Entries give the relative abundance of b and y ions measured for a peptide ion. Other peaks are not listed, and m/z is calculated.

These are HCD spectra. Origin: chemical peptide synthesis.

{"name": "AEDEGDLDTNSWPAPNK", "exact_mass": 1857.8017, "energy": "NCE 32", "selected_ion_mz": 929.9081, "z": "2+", "masses": [147.113, 201.087, 261.156, 316.114, 358.208, 429.246, 445.157, 526.298, 617.205, 712.378, 730.289, 799.410, 845.316, 913.453, 946.364, 1014.500, 1129.527, 1147.439, 1242.611, 1357.638, 1414.660, 1543.702, 1658.729], "heights": [60, 210, 100, 240, 999, 140, 40, 909, 70, 120, 30, 60, 20, 70, 10, 130, 180, 10, 80, 50, 90, 20, 20], "ion": ["y1", "b2", "y2", "b3", "y3", "y4", "b4", "y5", "b6", "y6", "b7", "y7", "b8", "y8", "b9", "y9", "y10", "b11", "y11", "y12", "y13", "y14", "y15"]}

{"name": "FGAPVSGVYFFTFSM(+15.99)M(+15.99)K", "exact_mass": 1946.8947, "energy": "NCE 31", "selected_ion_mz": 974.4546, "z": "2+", "masses": [147.113, 205.097, 276.134, 294.148, 373.187, 441.184, 472.255, 528.216, 559.287, 616.309, 675.284, 715.377, 776.332, 836.891, 872.410, 878.441, 923.400, 1070.469, 1233.532, 1332.600, 1389.622, 1476.654, 1575.722, 1672.775], "heights": [59, 987, 564, 247, 376, 306, 376, 646, 153, 188, 435, 317, 611, 517, 47, 94, 635, 623, 999, 153, 364, 705, 106, 106], "ion": ["y1", "b2", "b3", "y2", "b4", "y3", "b5", "y4", "b6", "b7", "y5", "b8", "y6", "y14^2", "y15^2", "b9", "y7", "y8", "y9", "y10", "y11", "y12", "y13", "y14"]}

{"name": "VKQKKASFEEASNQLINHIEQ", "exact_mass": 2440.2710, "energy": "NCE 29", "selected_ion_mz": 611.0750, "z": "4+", "masses": [147.076, 228.171, 483.256, 523.803, 525.942, 526.262, 588.325, 598.307, 623.843, 640.305, 667.359, 685.032, 724.381, 753.389, 765.741, 788.410, 844.952, 866.473, 958.515], "heights": [999, 91, 227, 45, 45, 182, 227, 45, 454, 227, 318, 91, 500, 590, 91, 818, 136, 227, 91], "ion": ["y1", "b2", "b13^3", "b9^2", "b14^3", "y4", "b10^2", "y10^2", "b11^2", "y5", "b12^2", "b18^3", "b13^2", "y6", "b20^3", "b14^2", "b15^2", "y7", "b17^2"]}

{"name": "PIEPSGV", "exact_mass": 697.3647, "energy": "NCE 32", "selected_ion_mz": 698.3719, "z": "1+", "masses": [118.086, 175.108, 211.144, 262.140, 340.187, 359.193, 437.239, 488.235, 524.271, 581.293], "heights": [20, 30, 230, 170, 340, 999, 30, 100, 30, 30], "ion": ["y1", "y2", "b2", "y3", "b3", "y4", "b4", "y5", "b5", "b6"]}

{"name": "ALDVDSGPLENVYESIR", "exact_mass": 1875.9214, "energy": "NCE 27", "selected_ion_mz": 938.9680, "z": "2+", "masses": [175.119, 185.128, 288.203, 300.155, 375.235, 399.224, 504.278, 514.251, 601.283, 610.320, 638.830, 658.304, 667.341, 682.346, 739.860, 755.357, 766.409, 789.394, 846.907, 868.441, 880.452, 997.484, 1009.495, 1111.527, 1122.579, 1210.595, 1219.632, 1276.653, 1363.685, 1373.658, 1478.712, 1577.781, 1692.807], "heights": [130, 210, 60, 999, 270, 170, 210, 190, 110, 190, 80, 130, 430, 60, 50, 20, 130, 80, 20, 40, 430, 50, 280, 20, 50, 50, 739, 569, 460, 10, 529, 40, 50], "ion": ["y1", "b2", "y2", "b3", "y3", "b4", "y4", "b5", "b6", "y10^2", "y11^2", "b7", "y5", "y12^2", "y13^2", "b8", "y6", "y14^2", "y15^2", "b9", "y7", "b10", "y8", "b11", "y9", "b12", "y10", "y11", "y12", "b13", "y13", "y14", "y15"]}

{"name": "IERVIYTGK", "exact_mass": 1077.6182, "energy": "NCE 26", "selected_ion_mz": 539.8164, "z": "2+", "masses": [147.113, 204.134, 305.182, 418.753, 468.245, 483.274, 611.388, 680.398, 774.451, 875.499, 932.520, 965.541], "heights": [679, 919, 539, 280, 360, 60, 539, 80, 619, 869, 999, 70], "ion": ["y1", "y2", "y3", "y7^2", "y4", "y8^2", "b5", "y6", "b6", "b7", "b8", "y8"]}

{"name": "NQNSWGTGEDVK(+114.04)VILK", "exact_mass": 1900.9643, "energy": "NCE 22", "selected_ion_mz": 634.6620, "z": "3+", "masses": [147.113, 243.109, 260.197, 357.152, 373.281, 407.281, 444.184, 464.795, 472.349, 529.316, 557.827, 608.351, 636.862, 714.487, 729.901, 773.417, 813.556, 830.439, 878.437, 894.468, 928.583, 1114.647, 1188.492], "heights": [120, 340, 100, 50, 70, 50, 60, 90, 70, 40, 110, 100, 350, 120, 240, 320, 50, 999, 50, 60, 100, 50, 30], "ion": ["y1", "b2", "y2", "b3", "y3", "y6^2", "b4", "y7^2", "y4", "y8^2", "y9^2", "y10^2", "y11^2", "y5", "y12^2", "y13^2", "y6", "y14^2", "b15^2", "y15^2", "y7", "y9", "b11"]}

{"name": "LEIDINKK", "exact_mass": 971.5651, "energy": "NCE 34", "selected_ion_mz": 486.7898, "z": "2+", "masses": [147.113, 243.134, 275.208, 309.184, 365.727, 389.251, 430.248, 471.245, 502.335, 584.329, 617.362, 730.446, 859.488], "heights": [210, 769, 220, 20, 90, 330, 60, 80, 390, 50, 599, 999, 450], "ion": ["y1", "b2", "y2", "y5^2", "y6^2", "y3", "y7^2", "b4", "y4", "b5", "y5", "y6", "y7"]}